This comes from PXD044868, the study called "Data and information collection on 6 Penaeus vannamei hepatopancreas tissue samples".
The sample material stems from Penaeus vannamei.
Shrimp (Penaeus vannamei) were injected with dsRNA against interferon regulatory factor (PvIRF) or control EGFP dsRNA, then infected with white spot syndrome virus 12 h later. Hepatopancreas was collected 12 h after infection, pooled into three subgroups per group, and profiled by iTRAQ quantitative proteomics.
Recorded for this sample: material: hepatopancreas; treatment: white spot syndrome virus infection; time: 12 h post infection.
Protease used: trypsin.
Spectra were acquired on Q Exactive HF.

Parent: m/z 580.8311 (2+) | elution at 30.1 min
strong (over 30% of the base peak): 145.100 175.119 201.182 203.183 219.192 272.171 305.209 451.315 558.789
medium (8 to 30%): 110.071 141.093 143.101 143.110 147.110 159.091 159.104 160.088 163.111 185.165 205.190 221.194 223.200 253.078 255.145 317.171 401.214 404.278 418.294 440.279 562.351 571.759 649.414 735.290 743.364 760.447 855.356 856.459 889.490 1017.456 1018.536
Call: [iTRAQ8plex]-INLDEPR
P(correct): 90%
PTMs: an iTRAQ 8-plex tag on the N-terminus | Chemical formula: C43[13C]7H85N14[15N]O16 | Monoisotopic mass: 1159.6504 Da | Intensity explained: 28% | Bond coverage: 4 of 6 | Protein: Sidoreflexin (C7M84_004935, A0A423TJ31) | Protein positions: 7-13 | Precursor neutral mass: 1159.648 Da
Annotated peaks: y1 at 175.119 | y2 at 272.171 | y3 at 401.214 | y6 at 743.364 | b1 at 418.294 | b4 at 760.447 | b5 at 889.490 | y2-17 at 255.145 | tag ion at 305.209